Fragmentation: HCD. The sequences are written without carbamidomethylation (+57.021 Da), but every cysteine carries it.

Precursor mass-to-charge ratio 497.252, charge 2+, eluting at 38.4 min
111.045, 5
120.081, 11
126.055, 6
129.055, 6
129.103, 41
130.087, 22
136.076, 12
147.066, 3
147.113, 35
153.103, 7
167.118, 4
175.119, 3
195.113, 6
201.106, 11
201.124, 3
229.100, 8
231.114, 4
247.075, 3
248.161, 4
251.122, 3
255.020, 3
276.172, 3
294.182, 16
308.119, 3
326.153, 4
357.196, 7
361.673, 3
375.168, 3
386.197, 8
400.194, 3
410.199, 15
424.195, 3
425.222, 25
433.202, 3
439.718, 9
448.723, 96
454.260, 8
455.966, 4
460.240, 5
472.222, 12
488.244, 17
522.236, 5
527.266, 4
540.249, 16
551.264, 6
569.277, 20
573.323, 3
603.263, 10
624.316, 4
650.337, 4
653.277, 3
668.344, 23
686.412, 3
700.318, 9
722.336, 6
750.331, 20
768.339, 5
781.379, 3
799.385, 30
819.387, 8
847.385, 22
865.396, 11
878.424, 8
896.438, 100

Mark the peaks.
immonium F	120.08
y1-H2O	129.10
y1-NH3	130.09
y1	147.11
a2	167.12
b2	195.11
int. PM-CO	201.11
int. PM	229.10
int. DM	247.08
y2-H2O	276.17
y2	294.18
b3	326.15
int. PMK	357.20
int. MKD	375.17
y6++	400.19
b7++	424.20
y3	425.22
y7-H2O++	439.72
y7++	448.72
int. PMKD	472.22
p-H2O++	488.24
y4-H2O	522.24
y4	540.25
b5-H2O	551.26
b5	569.28
int. PMKDM	603.26
y5-H2O	650.34
y5	668.34
b6	700.32
int. PMKDMF	750.33
y6-H2O	781.38
y6	799.39
a7	819.39
b7	847.39
y7-H2O	878.42
y7	896.44

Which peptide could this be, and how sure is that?
#1 PPMKDMFK - very strong

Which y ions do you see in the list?
y1, y2, y3, y4, y5, y6 and y7.

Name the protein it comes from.
Exocyst complex component 8 (EXOC8, Q8IYI6), residues 245 to 252.

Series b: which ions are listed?
b2, b3, b5, b6 and b7.